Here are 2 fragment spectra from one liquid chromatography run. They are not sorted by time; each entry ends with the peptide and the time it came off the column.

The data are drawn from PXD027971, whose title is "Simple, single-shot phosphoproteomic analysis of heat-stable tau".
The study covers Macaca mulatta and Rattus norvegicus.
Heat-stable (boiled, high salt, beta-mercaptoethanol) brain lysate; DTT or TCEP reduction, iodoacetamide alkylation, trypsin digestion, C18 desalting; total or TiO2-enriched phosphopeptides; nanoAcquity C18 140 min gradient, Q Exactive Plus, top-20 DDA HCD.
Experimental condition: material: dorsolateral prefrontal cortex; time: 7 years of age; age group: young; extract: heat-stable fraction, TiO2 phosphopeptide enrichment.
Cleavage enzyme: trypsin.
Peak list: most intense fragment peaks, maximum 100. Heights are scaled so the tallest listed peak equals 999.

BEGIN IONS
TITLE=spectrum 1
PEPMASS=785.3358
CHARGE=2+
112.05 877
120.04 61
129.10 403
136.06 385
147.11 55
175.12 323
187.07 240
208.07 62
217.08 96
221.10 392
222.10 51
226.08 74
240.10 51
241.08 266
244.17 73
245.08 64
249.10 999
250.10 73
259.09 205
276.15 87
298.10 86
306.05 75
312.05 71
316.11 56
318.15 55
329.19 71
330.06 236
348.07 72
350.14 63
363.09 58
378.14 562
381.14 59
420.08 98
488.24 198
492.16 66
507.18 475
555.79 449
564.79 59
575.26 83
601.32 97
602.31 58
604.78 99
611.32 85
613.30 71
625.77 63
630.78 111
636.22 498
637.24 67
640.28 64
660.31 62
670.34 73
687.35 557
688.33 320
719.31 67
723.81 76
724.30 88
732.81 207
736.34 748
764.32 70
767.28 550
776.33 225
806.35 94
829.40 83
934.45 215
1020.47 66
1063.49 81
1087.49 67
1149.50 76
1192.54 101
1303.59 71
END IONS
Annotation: 806.35 -> y7 | 934.45 -> y8 | 1063.49 -> y9 | 1192.54 -> y10 | 249.10 -> b2 | 378.14 -> b3 | 507.18 -> b4 | 636.22 -> b5 | 764.32 -> b6 | 1020.47 -> b8 | 1149.50 -> b9 | 575.26 -> b9^2+ | 732.81 -> b12^2+ | 217.08 -> y2-H2O | 630.78 -> b10-H2O^2+ | 723.81 -> b12-H2O^2+ | 724.30 -> b12-NH3^2+ | 221.10 -> a2 | 350.14 -> a3 | 776.33 -> p-H2O^2+ | 298.10 -> int(EEG-H2O) | 316.11 -> int(EEG)
Assignment: [-17.0265]-QHEEEKKQEEGES
Reliability: 99%
Elution time: 27.4 minutes

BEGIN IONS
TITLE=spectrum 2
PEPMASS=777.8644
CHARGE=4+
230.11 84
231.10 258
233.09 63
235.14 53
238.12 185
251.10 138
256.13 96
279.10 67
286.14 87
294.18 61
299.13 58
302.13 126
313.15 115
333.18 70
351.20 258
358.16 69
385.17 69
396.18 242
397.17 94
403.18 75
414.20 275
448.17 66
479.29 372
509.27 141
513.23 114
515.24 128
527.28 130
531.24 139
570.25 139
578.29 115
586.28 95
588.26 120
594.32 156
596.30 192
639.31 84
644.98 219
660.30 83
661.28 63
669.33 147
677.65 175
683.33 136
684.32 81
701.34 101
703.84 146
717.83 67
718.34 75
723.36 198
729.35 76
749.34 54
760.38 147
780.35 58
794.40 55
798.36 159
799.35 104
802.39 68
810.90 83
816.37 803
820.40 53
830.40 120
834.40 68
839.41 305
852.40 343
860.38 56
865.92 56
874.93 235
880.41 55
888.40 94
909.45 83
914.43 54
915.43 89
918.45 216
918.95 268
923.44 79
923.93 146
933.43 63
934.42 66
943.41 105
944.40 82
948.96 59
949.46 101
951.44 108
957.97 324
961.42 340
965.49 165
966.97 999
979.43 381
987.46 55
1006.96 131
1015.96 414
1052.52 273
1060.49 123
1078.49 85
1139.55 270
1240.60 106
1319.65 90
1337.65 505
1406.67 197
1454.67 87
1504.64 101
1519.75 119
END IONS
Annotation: 294.18 -> y2 | 351.20 -> y3 | 479.29 -> y4 | 594.32 -> y5 | 723.36 -> y6 | 852.40 -> y7 | 965.49 -> y8 | 1052.52 -> y9 | 1139.55 -> y10 | 1240.60 -> y11 | 1337.65 -> y12 | 669.33 -> y12^2+ | 1504.64 -> y13 | 888.40 -> y16^2+ | 1015.96 -> y19^2+ | 677.65 -> y19^3+ | 231.10 -> b2 | 302.13 -> b3 | 403.18 -> b4 | 531.24 -> b5 | 588.26 -> b6 | 701.34 -> b7 | 816.37 -> b8 | 979.43 -> b9 | 1078.49 -> b10 | 834.40 -> y7-H2O | 1319.65 -> y12-H2O | 1406.67 -> y13-H3PO4 | 703.84 -> y13-H3PO4^2+ | 1519.75 -> y14-H3PO4 | 760.38 -> y14-H3PO4^2+ | 810.90 -> y15-H3PO4^2+ | 839.41 -> y16-H3PO4^2+ | 874.93 -> y17-H3PO4^2+ | 918.45 -> y18-H3PO4^2+ | 966.97 -> y19-H3PO4^2+ | 1006.96 -> y19-H2O^2+ | 385.17 -> b4-H2O | 513.23 -> b5-H2O | 570.25 -> b6-H2O | 683.33 -> b7-H2O | 798.36 -> b8-H2O | 799.35 -> b8-NH3 | 961.42 -> b9-H2O | 1060.49 -> b10-H2O | 230.11 -> int(TQ) | 238.12 -> int(PSA-H2O) | 251.10 -> int(DY-CO) | 256.13 -> int(PSA) | 279.10 -> int(DY) | 286.14 -> int(GLD) | 313.15 -> int(PSAG) | 414.20 -> int(QGLD) | 527.28 -> int(PSAGTI) | 918.95 -> y18-H3PO4^2+ M+1
Assignment: TEATQGLDYVPSAGTIS[+79.9663]PTSSLEEDKGFK
Reliability: 99%
Elution time: 120.7 minutes